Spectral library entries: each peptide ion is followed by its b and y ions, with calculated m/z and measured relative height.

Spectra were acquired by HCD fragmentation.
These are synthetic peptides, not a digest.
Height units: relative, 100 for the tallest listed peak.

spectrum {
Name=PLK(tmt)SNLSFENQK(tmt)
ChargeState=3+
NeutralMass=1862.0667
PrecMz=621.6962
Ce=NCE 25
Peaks
376.276/50 <y1>
441.784/50 <b6^2>
504.334/50 <y2>
618.377/100 <y3>
623.356/50 <b9^2>
747.420/100 <y4>
894.488/100 <y5>
981.520/100 <y6>
}

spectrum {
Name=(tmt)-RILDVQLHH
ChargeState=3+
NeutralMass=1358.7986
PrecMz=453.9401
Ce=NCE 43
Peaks
156.077/100 <y1>
193.639/3 <b1^2>
293.136/2 <y2>
306.723/3 <b3^2>
364.237/61 <b4^2>
386.271/6 <b1>
413.771/6 <b5^2>
477.800/16 <b6^2>
499.355/2 <b2>
612.439/4 <b3>
727.466/44 <b4>
826.535/12 <b5>
954.593/12 <b6>
}

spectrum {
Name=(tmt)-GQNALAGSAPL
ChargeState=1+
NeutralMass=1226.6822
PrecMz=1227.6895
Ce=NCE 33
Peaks
229.155/10 <y2>
287.192/7 <b1>
300.192/2 <y3>
415.250/17 <b2>
529.293/32 <b3>
600.330/79 <b4>
713.414/95 <b5>
784.451/80 <b6>
841.473/46 <b7>
928.505/100 <b8>
999.542/84 <b9>
1096.595/2 <b10>
}

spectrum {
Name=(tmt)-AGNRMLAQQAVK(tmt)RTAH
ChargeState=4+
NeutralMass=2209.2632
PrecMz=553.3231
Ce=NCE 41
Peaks
156.077/100 <y1>
227.114/14 <y2>
301.207/15 <b1>
314.690/34 <b4^2>
328.162/9 <y3>
358.229/14 <b2>
380.210/4 <b5^2>
436.752/8 <b6^2>
470.798/6 <y6^2>
472.272/28 <b3>
484.263/7 <y4>
506.317/10 <y7^2>
536.300/30 <b8^2>
570.346/9 <y8^2>
576.343/20 <b12^3>
600.329/35 <b9^2>
628.373/7 <b4>
634.375/33 <y9^2>
635.848/16 <b10^2>
637.362/4 <y15^3>
662.059/5 <b14^3>
669.894/26 <y10^2>
685.382/86 <b11^2>
726.436/13 <y11^2>
791.956/10 <y12^2>
}

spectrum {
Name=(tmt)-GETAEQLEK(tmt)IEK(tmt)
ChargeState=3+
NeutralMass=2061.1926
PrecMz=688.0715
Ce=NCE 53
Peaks
287.192/69 <b1>
376.276/55 <y1>
416.234/100 <b2>
505.318/25 <y2>
517.282/67 <b3>
588.319/51 <b4>
618.402/11 <y3>
717.362/53 <b5>
845.420/33 <b6>
958.504/7 <b7>
1087.547/6 <b8>
}

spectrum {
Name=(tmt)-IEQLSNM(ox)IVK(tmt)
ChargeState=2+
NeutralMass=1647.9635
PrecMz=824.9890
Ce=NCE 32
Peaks
343.254/55 <b1>
376.276/100 <y1>
472.297/56 <b2>
475.344/49 <y2>
588.428/23 <y3>
600.355/59 <b3>
713.440/43 <b4>
735.464/5 <y4>
800.472/24 <b5>
849.507/5 <y5>
914.514/29 <b6>
936.539/16 <y6>
1049.623/7 <y7>
1061.550/13 <b7>
1174.634/12 <b8>
1177.681/6 <y8>
1273.702/13 <b9>
1306.724/11 <y9>
}

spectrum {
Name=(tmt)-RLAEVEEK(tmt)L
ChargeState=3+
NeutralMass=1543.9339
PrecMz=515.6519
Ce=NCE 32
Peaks
132.102/14 <y1>
193.639/11 <b1^2>
250.181/4 <b2^2>
285.700/9 <b3^2>
350.221/100 <b4^2>
399.755/23 <b5^2>
464.277/71 <b6^2>
489.360/75 <y2>
499.355/3 <b2>
528.798/39 <b7^2>
618.402/71 <y3>
699.435/25 <b4>
747.445/50 <y4>
798.503/5 <b5>
846.513/21 <y5>
927.546/7 <b6>
1056.589/6 <b7>
}

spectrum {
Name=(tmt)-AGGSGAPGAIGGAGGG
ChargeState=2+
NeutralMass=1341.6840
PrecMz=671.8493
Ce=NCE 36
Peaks
133.061/6 <y2>
190.082/17 <y3>
261.119/6 <y4>
301.207/5 <b1>
318.141/4 <y5>
358.229/2 <b2>
375.162/10 <y6>
415.250/3 <b3>
488.246/4 <y7>
502.282/5 <b4>
559.304/24 <b5>
630.341/100 <b6>
713.358/7 <y10>
784.415/24 <b8>
855.452/62 <b9>
968.536/11 <b10>
1025.558/5 <b11>
1082.579/3 <b12>
}

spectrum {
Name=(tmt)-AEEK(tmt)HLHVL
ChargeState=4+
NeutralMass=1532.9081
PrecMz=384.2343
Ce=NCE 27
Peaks
132.102/18 <y1>
231.170/6 <y2>
301.207/3 <b1>
309.690/4 <y5^2>
325.882/2 <y6^3>
351.875/19 <b5^3>
368.229/4 <y3>
389.569/9 <b6^3>
430.250/13 <b2>
435.256/80 <b7^3>
458.779/26 <b4^2>
468.278/17 <b8^3>
481.313/2 <y4>
488.319/1 <y6^2>
527.308/54 <b5^2>
559.292/5 <b3>
583.850/100 <b6^2>
618.372/1 <y5>
652.380/7 <b7^2>
}

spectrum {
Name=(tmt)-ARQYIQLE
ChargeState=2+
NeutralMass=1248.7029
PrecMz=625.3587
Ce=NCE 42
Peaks
148.060/48 <y1>
261.145/24 <y2>
301.207/11 <b1>
374.719/74 <b4^2>
389.203/1 <y3>
431.261/48 <b5^2>
457.308/31 <b2>
495.290/100 <b6^2>
551.832/6 <b7^2>
585.367/11 <b3>
748.430/23 <b4>
861.514/23 <b5>
949.510/3 <y7>
989.573/14 <b6>
}

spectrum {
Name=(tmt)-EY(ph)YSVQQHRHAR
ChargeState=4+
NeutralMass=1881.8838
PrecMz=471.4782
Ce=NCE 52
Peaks
175.119/34 <y1>
192.111/1 <y3^2>
226.130/2 <y5^3>
246.156/12 <y2>
338.691/3 <y5^2>
359.213/100 <b1>
383.215/18 <y3>
402.720/1 <y6^2>
466.750/3 <y7^2>
559.800/1 <y9^2>
602.242/32 <b2>
765.306/3 <b3>
}

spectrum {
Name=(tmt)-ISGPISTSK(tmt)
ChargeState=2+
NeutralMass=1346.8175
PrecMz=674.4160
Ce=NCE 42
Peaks
343.254/100 <b1>
376.276/77 <y1>
430.286/68 <b2>
463.308/52 <y2>
487.308/57 <b3>
564.355/40 <y3>
584.361/13 <b4>
651.387/79 <y4>
697.445/27 <b5>
764.472/6 <y5>
784.477/16 <b6>
861.524/23 <y6>
885.524/7 <b7>
918.546/25 <y7>
972.556/4 <b8>
1005.578/40 <y8>
}

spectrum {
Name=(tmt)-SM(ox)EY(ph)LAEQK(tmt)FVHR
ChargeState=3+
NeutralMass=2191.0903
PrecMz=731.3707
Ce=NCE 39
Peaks
175.119/100 <y1>
312.178/22 <y2>
317.202/22 <b1>
411.246/11 <y3>
458.290/6 <y5^2>
522.319/29 <y6^2>
558.315/10 <y4>
586.841/10 <y7^2>
593.280/5 <b3>
622.359/8 <y8^2>
678.901/4 <y9^2>
800.416/6 <y10^2>
836.310/2 <b4>
864.937/2 <y11^2>
891.433/3 <b10^2>
915.573/2 <y5>
940.967/4 <b11^2>
1009.497/3 <b12^2>
1043.631/3 <y6>
1149.474/1 <b7>
1172.674/2 <y7>
1243.711/2 <y8>
}

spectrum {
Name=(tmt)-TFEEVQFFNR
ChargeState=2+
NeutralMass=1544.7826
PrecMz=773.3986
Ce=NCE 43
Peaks
175.119/100 <y1>
289.162/17 <y2>
331.218/54 <b1>
436.230/11 <y3>
478.286/20 <b2>
583.299/9 <y4>
607.329/36 <b3>
711.357/6 <y5>
736.371/78 <b4>
810.426/13 <y6>
835.440/26 <b5>
939.468/9 <y7>
963.498/20 <b6>
1068.511/3 <y8>
1110.567/1 <b7>
1215.579/2 <y9>
}